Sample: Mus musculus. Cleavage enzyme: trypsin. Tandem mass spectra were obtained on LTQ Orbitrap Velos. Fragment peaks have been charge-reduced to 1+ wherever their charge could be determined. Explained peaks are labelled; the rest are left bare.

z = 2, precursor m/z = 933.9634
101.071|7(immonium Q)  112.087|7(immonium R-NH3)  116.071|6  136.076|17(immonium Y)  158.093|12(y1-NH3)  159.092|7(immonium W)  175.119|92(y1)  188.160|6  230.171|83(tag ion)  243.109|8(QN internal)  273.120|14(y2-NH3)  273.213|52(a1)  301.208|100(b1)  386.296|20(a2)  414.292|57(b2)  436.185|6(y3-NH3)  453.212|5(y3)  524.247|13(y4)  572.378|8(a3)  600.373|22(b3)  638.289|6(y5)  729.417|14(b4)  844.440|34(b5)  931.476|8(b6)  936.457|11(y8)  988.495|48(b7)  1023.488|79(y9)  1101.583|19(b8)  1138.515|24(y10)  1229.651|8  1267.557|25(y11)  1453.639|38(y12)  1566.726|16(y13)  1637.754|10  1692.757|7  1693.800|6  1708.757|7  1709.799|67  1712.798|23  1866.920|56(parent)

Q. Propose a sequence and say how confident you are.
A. [TMT6plex]-ALWEDSGIQNAYDR [near certain]